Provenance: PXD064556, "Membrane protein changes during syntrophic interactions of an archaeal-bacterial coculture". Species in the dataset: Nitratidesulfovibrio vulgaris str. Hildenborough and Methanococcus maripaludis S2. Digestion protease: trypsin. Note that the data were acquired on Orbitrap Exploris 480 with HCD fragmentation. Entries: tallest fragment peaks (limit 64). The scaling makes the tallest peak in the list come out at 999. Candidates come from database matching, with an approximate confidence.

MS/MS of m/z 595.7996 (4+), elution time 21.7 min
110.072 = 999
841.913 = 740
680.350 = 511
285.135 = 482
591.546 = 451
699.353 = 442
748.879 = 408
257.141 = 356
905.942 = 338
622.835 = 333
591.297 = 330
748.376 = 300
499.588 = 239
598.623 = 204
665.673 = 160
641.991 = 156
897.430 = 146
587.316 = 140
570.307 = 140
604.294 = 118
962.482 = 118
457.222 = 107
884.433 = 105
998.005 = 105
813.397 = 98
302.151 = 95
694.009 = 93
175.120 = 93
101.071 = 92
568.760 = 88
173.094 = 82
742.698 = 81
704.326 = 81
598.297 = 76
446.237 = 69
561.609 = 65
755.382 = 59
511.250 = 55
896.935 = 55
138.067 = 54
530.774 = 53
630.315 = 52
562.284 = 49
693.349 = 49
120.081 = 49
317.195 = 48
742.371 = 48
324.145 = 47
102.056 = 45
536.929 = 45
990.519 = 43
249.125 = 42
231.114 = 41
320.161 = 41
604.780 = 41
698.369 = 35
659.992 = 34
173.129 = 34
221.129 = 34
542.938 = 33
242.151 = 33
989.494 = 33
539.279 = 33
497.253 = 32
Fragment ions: 175.120 is y1 +R | 317.195 is y3 +AA | 446.237 is y4 +E | 704.326 is y6 +EE | 530.774 is y9^2+ +SLR | 587.316 is y10^2+ +L | 622.835 is y11^2+ +A | 680.350 is y12^2+ +D | 748.879 is y13^2+ +H | 499.588 is y13^3+ | 813.397 is y14^2+ +E | 841.913 is y15^2+ +G | 561.609 is y15^3+ | 905.942 is y16^2+ +Q | 604.294 is y16^3+ | 962.482 is y17^2+ +L | 641.991 is y17^3+ | 998.005 is y18^2+ +A | 665.673 is y18^3+ | 699.353 is y19^3+ +T | 748.376 is y20^3+ +F | 285.135 is b2 +HF | 457.222 is b4 +TA | 570.307 is b5 +L | 698.369 is b6 +Q | 755.382 is b7 +G | 884.433 is b8 +E | 511.250 is b9^2+ +H | 568.760 is b10^2+ +D | 896.935 is y16-18^2+ | 897.430 is y16-17^2+ | 989.494 is y18-17^2+ | 257.141 is a2 | 591.297 is p-18^4+ | 591.546 is p-17^4+ | 173.094 is int(TA) | 221.129 is int(FT-28) | 231.114 is int(FT-18) | 242.151 is int(LQ) | 249.125 is int(FT) | 302.151 is int(FTA-18) | 320.161 is int(FTA) | 101.071 is Imm-Q | 102.056 is Imm-E | 110.072 is Imm-H | 120.081 is Imm-F
Suggested sequence: HFTALQGEHDALSLREEEAAR, secure, 99%
PTMs: none | Molecular formula: C101H158N32O35 | Theoretical neutral mass: 2379.1567 Da | Precursor mass error: +5.3 ppm | Explained intensity: 89% | Cleavages seen: 16 of 20 | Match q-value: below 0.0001 | Protein's organism: Nitratidesulfovibrio vulgaris | Precursor neutral mass: 2379.169 Da